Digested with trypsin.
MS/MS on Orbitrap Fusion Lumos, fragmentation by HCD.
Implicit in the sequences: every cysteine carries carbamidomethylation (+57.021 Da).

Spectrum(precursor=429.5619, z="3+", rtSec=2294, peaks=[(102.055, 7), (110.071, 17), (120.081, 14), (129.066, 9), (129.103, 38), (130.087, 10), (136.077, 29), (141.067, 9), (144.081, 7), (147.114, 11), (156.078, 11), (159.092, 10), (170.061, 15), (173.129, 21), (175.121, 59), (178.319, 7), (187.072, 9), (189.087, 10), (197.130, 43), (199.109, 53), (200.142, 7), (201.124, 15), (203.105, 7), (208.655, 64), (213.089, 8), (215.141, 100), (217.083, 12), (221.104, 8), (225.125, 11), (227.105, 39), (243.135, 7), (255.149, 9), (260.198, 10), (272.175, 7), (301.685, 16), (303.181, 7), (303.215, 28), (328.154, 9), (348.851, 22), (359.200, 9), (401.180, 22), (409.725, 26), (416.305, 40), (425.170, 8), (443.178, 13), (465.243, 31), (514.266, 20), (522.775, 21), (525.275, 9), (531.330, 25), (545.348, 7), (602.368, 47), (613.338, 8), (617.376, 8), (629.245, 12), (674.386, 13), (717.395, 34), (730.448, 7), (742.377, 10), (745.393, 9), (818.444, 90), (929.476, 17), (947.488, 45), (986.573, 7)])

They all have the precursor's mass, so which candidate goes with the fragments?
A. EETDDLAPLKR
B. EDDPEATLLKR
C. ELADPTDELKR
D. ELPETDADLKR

Select D (ELPETDADLKR). Matched b and y ions by option: 4 for A, 4 for B, 7 for C and 14 for D.

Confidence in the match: secure
Annotation:
- a1, 102.055
- y1, 175.121
- int DA, 187.072
- int TD-CO, 189.087
- int PE-CO, 199.109
- y3-NH3++, 200.142
- y3++, 208.655
- a2, 215.141
- int TD, 217.083
- b2-H2O, 225.125
- int PE, 227.105
- b2, 243.135
- y5++, 301.685
- y2, 303.215
- int PET, 328.154
- y9+++, 348.851
- y6++, 359.200
- y7++, 409.725
- y3, 416.305
- int PETD, 443.178
- y8-H2O++, 465.243
- y9-NH3++, 514.266
- y9++, 522.775
- y4, 531.330
- y5, 602.368
- int PETDAD, 629.245
- y6, 717.395
- y7, 818.444
- y8-H2O, 929.476
- y8, 947.488
Looks chimeric with: REDLVEEIKR (3+, m/z 429.58): b3 401.180, y4 545.348, b5 613.338, y5 674.386, b6 742.377